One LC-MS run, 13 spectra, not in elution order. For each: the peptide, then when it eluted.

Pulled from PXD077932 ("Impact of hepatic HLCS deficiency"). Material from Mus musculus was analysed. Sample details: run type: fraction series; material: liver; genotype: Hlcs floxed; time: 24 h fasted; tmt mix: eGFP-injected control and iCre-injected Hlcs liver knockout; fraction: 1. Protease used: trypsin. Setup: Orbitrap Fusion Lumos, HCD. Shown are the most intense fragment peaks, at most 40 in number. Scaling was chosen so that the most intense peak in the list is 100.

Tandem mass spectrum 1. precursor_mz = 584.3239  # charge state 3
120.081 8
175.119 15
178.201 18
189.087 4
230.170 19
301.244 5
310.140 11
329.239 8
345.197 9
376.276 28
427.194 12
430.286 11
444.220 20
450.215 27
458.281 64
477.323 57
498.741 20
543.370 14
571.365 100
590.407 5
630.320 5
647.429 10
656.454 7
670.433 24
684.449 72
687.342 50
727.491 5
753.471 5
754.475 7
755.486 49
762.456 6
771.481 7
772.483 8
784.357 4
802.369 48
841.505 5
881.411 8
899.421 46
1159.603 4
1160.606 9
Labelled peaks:
175.12	y1+
230.17	tag ion
301.24	a1+
310.14	int(PPN[Deamidated])
329.24	b1+
427.19	y4-NH3+
430.29	a2+
444.22	y4+
450.22	y9++
458.28	b2+
498.74	y10++
543.37	a3+
571.37	b3+
630.32	y6+
656.45	a4+
684.45	b4+
687.34	y7+
727.49	a5+
755.49	b5+
784.36	y8-H2O+
802.37	y8+
881.41	y9-H2O+
899.42	y9+
Best candidate: [TMT6plex]-VEILAPPN[Deamidated]GSVPGDR (prob. 0.99)
Recorded at 41.8 min

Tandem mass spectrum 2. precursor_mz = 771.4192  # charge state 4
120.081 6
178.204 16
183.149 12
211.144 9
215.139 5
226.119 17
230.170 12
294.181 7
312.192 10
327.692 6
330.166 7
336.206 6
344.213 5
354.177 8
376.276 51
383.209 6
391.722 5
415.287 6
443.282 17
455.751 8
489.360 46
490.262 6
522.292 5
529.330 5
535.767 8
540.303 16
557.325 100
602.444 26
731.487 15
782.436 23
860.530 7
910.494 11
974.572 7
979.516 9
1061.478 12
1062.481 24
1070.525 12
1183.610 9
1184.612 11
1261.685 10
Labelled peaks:
183.15	int(LP-CO)
211.14	int(LP)
215.14	int(IT)
226.12	int(PQ)
230.17	tag ion
294.18	int(PIT-H2O)
312.19	int(PIT)
330.17	int(TLD)
344.21	b2+
354.18	int(PQQ)
376.28	y1+
415.29	a3+
443.28	b3+
489.36	y2+
529.33	a4+
540.30	b4-NH3+
557.33	b4+
602.44	y3+
731.49	y4+
782.44	b6+
860.53	y5+
910.49	b7+
974.57	y6+
1070.53	b8+
1183.61	b9+
1184.61	b9+ isotope
1261.69	y9+
Best candidate: [TMT6plex]-GGVNPQQC[Carbamidomethyl]LPITLDVGTENEELLK[TMT6plex] (prob. 0.99)
Recorded at 57.4 min

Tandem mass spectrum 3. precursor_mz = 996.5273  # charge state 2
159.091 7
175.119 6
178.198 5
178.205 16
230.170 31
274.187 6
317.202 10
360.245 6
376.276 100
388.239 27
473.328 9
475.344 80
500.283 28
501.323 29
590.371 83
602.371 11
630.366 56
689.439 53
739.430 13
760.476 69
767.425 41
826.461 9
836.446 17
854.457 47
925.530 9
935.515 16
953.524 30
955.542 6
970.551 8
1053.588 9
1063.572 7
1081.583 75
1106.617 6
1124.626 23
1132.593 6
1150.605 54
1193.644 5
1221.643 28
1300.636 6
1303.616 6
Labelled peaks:
230.17	tag ion
317.20	b1+
360.25	a2+
376.28	y1+
388.24	b2+
473.33	a3+
475.34	y2+
501.32	b3+
590.37	y3+
602.37	a4+
630.37	b4+
689.44	y4+
739.43	a5+
760.48	y5+
767.43	b5+
826.46	a6+
836.45	b6-H2O+
854.46	b6+
925.53	a7+
935.52	b7-H2O+
953.52	b7+
1053.59	a8+
1063.57	b8-H2O+
1081.58	b8+
1303.62	b10+
Best candidate: [TMT6plex]-SALEHSVQC[Trioxidation]AVDVK[TMT6plex] (prob. 0.90)
Recorded at 36.5 min

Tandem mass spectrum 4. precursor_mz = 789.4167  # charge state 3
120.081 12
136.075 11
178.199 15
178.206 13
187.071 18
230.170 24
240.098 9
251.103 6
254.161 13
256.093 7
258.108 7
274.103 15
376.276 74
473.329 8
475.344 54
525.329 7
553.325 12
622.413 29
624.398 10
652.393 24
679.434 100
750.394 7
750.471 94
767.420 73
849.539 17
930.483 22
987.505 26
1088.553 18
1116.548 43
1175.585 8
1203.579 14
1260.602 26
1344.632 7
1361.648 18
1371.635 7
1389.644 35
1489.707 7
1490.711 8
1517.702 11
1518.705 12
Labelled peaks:
120.08	imm. F
136.08	imm. Y
187.07	int(GE)
230.17	tag ion
240.10	int(EQ-H2O)
254.16	b2+
256.09	int(GES-H2O)
258.11	int(EQ)
274.10	int(GES)
376.28	y1+
475.34	y2+
525.33	a4+
553.33	b4+
622.41	y3+
624.40	a5+
652.39	b5+
679.43	y4+
750.39	b6-NH3+
750.47	y5+
767.42	b6+
849.54	y6+
930.48	b7+
987.51	b8+
1088.55	a9+
1116.55	b9+
1175.59	a10+
1203.58	b10+
1260.60	b11+
1361.65	a12+
1371.64	b12-H2O+
1389.64	b12+
1489.71	a13+
1490.71	a13+ isotope
1517.70	b13+
1518.71	b13+ isotope
Best candidate: RPWLVDYGESGEQVAGFVK[TMT6plex] (prob. 0.99)
Recorded at 52.1 min

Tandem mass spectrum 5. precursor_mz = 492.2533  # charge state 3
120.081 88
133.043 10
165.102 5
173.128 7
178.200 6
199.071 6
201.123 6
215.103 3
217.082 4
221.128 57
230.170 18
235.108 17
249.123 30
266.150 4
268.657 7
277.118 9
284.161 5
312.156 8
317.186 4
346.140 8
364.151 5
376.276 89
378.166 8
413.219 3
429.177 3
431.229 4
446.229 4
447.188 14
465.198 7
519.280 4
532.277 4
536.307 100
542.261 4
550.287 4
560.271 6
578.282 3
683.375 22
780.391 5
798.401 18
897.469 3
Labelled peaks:
120.08	imm. F
133.04	imm. C(cam)
173.13	int(SL-CO)
199.07	int(ES-H2O)
201.12	int(SL)
215.10	int(VD)
217.08	int(ES)
221.13	a2+
230.17	tag ion
249.12	b2+
268.66	y2++
277.12	int(FE)
346.14	int(FES-H2O)
364.15	int(FES)
376.28	y1+
378.17	b3+
447.19	b4-H2O+
465.20	b4+
519.28	y2-NH3+
536.31	y2+
550.29	a5+
560.27	b5-H2O+
578.28	b5+
683.38	y3+
780.39	y4-H2O+
798.40	y4+
897.47	y5+
Best candidate: TFESLVDFC[Carbamidomethyl]K[TMT6plex] (prob. 0.99)
Recorded at 51.4 min

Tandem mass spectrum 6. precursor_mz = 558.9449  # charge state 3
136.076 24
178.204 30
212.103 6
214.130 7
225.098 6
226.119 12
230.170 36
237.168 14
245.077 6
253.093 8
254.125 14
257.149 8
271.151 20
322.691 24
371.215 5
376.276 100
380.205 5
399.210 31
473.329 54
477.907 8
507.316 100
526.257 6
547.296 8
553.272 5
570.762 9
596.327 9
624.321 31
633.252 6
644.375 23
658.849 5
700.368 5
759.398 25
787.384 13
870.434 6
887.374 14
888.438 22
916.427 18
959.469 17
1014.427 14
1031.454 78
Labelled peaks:
136.08	imm. Y
225.10	int(DH-CO)
226.12	int(QP)
230.17	tag ion
245.08	int(ED)
253.09	int(DH)
254.13	b2-NH3+
271.15	b2+
322.69	y3++
371.22	a3+
376.28	y1+
380.21	y4++
399.21	b3+
507.32	y2+
526.26	y6++
553.27	precursor-NH3+++
596.33	a5+
624.32	b5+
633.25	int(PQYED)
644.38	y3+
759.40	y4+
787.38	b6+
870.43	y5-H2O+
888.44	y5+
916.43	b7+
1014.43	b8-NH3+
1031.45	b8+
Best candidate: NRQPQYEDHMK[TMT6plex] (prob. 0.99)
Recorded at 7.8 min

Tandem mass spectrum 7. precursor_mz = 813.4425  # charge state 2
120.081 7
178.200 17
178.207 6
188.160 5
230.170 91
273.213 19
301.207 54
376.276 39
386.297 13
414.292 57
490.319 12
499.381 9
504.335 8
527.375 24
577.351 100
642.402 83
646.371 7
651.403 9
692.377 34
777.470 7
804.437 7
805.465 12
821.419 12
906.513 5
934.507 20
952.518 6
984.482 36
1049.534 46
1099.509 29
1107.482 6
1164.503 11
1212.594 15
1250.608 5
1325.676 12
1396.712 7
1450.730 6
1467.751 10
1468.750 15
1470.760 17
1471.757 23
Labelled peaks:
230.17	tag ion
273.21	a1+
301.21	b1+
376.28	y1+
386.30	a2+
414.29	b2+
490.32	y2+
499.38	a3+
527.38	b3+
577.35	y3+
642.40	b4+
692.38	y4+
777.47	a5+
804.44	precursor-H2O++
805.47	b5+
821.42	y5+
906.51	a6+
934.51	b6+
984.48	y6+
1049.53	b7+
1099.51	y7+
1212.59	y8+
1250.61	b9+
1325.68	y9+
Best candidate: [TMT6plex]-ALIDYEN[Deamidated]SNK[TMT6plex] (prob. 0.99)
Recorded at 32.4 min

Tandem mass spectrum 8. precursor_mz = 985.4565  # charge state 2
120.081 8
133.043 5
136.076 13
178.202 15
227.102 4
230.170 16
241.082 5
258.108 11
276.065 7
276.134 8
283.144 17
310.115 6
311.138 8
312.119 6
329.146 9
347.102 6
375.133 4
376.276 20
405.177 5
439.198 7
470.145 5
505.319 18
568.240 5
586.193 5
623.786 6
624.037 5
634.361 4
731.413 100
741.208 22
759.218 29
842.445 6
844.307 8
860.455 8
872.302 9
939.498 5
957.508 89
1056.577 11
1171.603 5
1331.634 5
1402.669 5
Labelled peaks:
120.08	imm. F
133.04	imm. C(cam)
136.08	imm. Y
227.10	int(PE)
230.17	tag ion
258.11	int(QE)
276.07	int(C[Carbamidomethyl]D)
276.13	int(FQ)
283.14	a2+
311.14	b2+
329.15	int(QEA)
347.10	int(AC[Carbamidomethyl]D)
375.13	int(C[Carbamidomethyl]DV)
376.28	y1+
405.18	int(FQE)
439.20	b3+
505.32	y2+
568.24	b4+
634.36	y3+
731.41	y4+
842.45	y5-H2O+
860.46	y5+
939.50	y6-H2O+
957.51	y6+
1056.58	y7+
1171.60	y8+
1331.63	y9+
1402.67	y10+
Best candidate: YFQEAC[Carbamidomethyl]DVPEPEEK[TMT6plex] (prob. 0.99)
Recorded at 25.3 min

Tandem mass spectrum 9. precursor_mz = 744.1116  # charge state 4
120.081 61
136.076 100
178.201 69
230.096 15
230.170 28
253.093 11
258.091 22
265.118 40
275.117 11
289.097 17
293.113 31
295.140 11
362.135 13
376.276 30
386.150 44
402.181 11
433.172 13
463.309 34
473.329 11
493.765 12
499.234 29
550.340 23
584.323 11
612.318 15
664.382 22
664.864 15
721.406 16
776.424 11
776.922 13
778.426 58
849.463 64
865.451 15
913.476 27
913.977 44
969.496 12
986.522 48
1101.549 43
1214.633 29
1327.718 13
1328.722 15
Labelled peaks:
120.08	imm. F
136.08	imm. Y
230.10	int(PC[Carbamidomethyl]-CO)
230.17	tag ion
253.09	int(DH)
258.09	int(PC[Carbamidomethyl])
265.12	a2+
289.10	int(C[Carbamidomethyl]Q)
293.11	b2+
362.14	b3-H2O+
376.28	y1+
386.15	int(PC[Carbamidomethyl]Q)
402.18	int(C[Carbamidomethyl]QL)
433.17	b4-H2O+
463.31	y2+
493.77	y7++
499.23	int(PC[Carbamidomethyl]QL)
550.34	y3+
612.32	int(PC[Carbamidomethyl]QLL)
664.38	y4+
776.42	y12-NH3++
776.92	y12-NH3++ isotope
778.43	y5+
849.46	y6+
913.48	y14++
913.98	y14++ isotope
969.50	y7-NH3+
986.52	y7+
1101.55	y8+
1214.63	y9+
1327.72	y10+
1328.72	y10+ isotope
Best candidate: YESAYGTQFTPC[Carbamidomethyl]QLLLDHANNSSK[TMT6plex] (prob. 0.99)
Recorded at 49.6 min

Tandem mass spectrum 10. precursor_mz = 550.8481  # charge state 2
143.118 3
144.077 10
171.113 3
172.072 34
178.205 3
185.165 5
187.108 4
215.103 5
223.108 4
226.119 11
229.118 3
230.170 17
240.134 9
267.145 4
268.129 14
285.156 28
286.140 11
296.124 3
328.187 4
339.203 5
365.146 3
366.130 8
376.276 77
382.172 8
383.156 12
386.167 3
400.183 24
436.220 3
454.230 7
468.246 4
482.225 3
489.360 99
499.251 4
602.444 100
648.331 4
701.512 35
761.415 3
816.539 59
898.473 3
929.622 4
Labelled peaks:
143.12	int(GL-CO)
144.08	a2+
171.11	int(GL)
172.07	b2+
187.11	int(DV-CO)
215.10	int(DV)
229.12	int(LD)
230.17	tag ion
267.15	b3-H2O+
268.13	b3-NH3+
285.16	b3+
286.14	int(GLD)
328.19	int(LDV)
376.28	y1+
382.17	b4-H2O+
383.16	b4-NH3+
400.18	b4+
482.23	b5-NH3+
489.36	y2+
499.25	b5+
602.44	y3+
701.51	y4+
816.54	y5+
929.62	y6+
Best candidate: NGLDVLLK[TMT6plex] (prob. 0.99)
Recorded at 44.2 min

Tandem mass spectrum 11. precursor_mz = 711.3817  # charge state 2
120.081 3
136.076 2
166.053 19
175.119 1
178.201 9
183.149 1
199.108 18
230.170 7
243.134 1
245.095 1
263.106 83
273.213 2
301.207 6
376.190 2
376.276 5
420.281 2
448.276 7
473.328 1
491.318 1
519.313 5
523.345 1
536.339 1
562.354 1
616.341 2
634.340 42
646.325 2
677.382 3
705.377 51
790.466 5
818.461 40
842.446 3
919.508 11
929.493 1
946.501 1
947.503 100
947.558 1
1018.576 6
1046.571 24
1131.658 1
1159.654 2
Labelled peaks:
120.08	imm. F
166.05	y1+
199.11	y2-CH4SO+
230.17	tag ion
243.13	int(LE)
245.10	y2-H2O+
263.11	y2+
273.21	a1+
301.21	b1+
376.19	y3+
420.28	a2+
448.28	b2+
491.32	a3+
519.31	b3+
634.34	b4+
677.38	a5+
705.38	b5+
790.47	a6+
818.46	b6+
919.51	a7+
929.49	b7-H2O+
947.50	b7+
1018.58	a8+
1046.57	b8+
1131.66	a9+
1159.65	b9+
Best candidate: [TMT6plex]-AFADALEVIPM[Oxidation] (prob. 0.99)
Recorded at 61.2 min

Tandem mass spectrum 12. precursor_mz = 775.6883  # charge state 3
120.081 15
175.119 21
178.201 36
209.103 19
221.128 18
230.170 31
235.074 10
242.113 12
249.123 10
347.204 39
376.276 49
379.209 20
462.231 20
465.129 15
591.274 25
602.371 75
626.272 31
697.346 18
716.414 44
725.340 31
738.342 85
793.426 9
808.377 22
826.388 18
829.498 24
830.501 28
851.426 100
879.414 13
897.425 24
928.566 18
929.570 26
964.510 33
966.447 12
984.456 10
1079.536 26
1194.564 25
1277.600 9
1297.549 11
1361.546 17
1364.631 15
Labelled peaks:
120.08	imm. F
175.12	y1+
209.10	b2+
235.07	int(SM[Oxidation])
347.20	y3+
379.21	b4+
462.23	y4+
465.13	int(SM[Oxidation]DD)
591.27	y5+
626.27	b6+
697.35	a7+
725.34	b7+
738.34	y6+
808.38	b8-H2O+
826.39	b8+
851.43	y7+
879.41	b9-H2O+
897.43	b9+
964.51	y8+
966.45	b10-H2O+
984.46	b10+
1079.54	y9+
1194.56	y10+
1277.60	y11-CH4SO+
1297.55	b13-CH4SO+
1361.55	b13+
1364.63	y12-CH4SO+
Best candidate: HAGISC[Carbamidomethyl]VTASM[Oxidation]DDILFEDTAR (prob. 0.99)
Recorded at 37.6 min

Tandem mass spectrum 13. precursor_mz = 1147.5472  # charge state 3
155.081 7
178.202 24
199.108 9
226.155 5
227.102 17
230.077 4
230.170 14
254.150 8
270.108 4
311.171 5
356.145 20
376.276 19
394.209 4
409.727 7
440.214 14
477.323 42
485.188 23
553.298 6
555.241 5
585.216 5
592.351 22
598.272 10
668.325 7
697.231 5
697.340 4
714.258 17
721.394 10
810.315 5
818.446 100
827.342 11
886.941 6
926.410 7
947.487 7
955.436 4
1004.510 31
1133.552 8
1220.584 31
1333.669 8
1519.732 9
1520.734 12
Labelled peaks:
155.08	int(PG)
199.11	int(PE-CO)
227.10	int(PE)
230.08	b2+
230.17	tag ion
254.15	int(PGV)
270.11	int(DPG)
311.17	int(PGVG)
356.15	int(PEE)
376.28	y1+
409.73	y5++
440.21	int(PGVGE)
477.32	y2+
485.19	int(PEEE)
553.30	int(PGVGEI)
585.22	b5+
592.35	y3+
598.27	int(PEEEL)
697.23	b6-NH3+
697.34	int(PEEELV)
714.26	b6+
721.39	y4+
810.32	b7-NH3+
818.45	y5+
827.34	b7+
886.94	y15++
926.41	b8+
947.49	y6+
1004.51	y7+
1133.55	y8+
1220.58	y9+
1333.67	y10+
1519.73	y12+
1520.73	y12+ isotope
Best candidate: DNPEEELVNTLGLEDPGVGEISEGEPEDTK[TMT6plex] (prob. 0.99)
Recorded at 62.6 min